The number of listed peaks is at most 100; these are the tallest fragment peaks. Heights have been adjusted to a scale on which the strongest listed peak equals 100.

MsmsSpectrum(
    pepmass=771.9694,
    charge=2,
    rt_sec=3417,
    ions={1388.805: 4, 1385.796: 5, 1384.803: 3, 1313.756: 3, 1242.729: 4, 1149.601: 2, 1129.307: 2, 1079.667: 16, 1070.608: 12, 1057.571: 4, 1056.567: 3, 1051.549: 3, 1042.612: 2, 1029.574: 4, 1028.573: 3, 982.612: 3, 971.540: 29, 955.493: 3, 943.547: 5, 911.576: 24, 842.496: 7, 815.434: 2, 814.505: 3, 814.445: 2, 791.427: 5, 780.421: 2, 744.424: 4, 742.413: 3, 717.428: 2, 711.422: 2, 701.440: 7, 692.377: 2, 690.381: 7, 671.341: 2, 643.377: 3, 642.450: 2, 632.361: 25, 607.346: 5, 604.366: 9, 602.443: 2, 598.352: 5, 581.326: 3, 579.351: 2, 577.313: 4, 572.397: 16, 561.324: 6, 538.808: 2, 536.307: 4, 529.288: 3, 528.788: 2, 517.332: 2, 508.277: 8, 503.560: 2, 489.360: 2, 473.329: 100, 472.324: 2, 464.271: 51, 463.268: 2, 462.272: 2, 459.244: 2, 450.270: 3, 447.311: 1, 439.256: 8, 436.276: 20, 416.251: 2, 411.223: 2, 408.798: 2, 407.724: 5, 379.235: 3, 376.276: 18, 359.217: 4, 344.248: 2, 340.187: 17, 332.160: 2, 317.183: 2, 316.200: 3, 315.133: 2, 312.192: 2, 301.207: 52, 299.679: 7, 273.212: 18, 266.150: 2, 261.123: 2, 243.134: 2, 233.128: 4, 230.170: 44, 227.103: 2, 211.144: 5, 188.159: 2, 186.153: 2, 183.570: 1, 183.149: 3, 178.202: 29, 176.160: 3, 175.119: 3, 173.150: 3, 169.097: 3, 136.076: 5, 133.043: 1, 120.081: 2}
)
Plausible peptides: {"[+229.1629]-AYPAPLEVPK[+229.1629]": "firm"}
Elemental formula: C68[13C]8H121N13[15N]2O18 | Mass error: +1.3 ppm | Share of listed intensity explained: 74% | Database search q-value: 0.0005 | Termini: one end was not made by the enzyme | Order taken from the database: P5-L6
Assignments:
- 136.076: imm. Y
- 169.097: PA internal
- 183.149: PL-CO internal
- 211.144: PL internal
- 230.170: cleaved tag
- 233.128: YP-CO internal
- 243.134: LE internal
- 261.123: YP internal
- 266.150: PAP internal
- 273.212: a1
- 301.207: b1
- 332.160: YPA internal
- 340.187: PLE internal
- 376.276: y1
- 379.235: PAPL internal
- 411.223: APLE internal
- 436.276: a2
- 439.256: PLEV internal
- 464.271: b2
- 473.329: y2
- 508.277: PAPLE internal
- 536.307: PLEVP internal
- 561.324: b3
- 572.397: y3
- 604.366: a4
- 607.346: PAPLEV internal
- 632.361: b4
- 701.440: y4
- 814.505: a6
- 842.496: b6
- 911.576: y6
- 943.547: a7
- 971.540: b7
- 982.612: y7
- 1042.612: a8
- 1070.608: b8
- 1079.667: y8
- 1242.729: y9

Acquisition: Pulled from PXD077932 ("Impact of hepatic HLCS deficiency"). The sample derives from Mus musculus. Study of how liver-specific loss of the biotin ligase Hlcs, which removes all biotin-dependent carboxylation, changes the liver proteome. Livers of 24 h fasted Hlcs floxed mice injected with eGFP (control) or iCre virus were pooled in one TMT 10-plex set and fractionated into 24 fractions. Digested with trypsin. MS instrument: Orbitrap Fusion Lumos | fragmentation: HCD.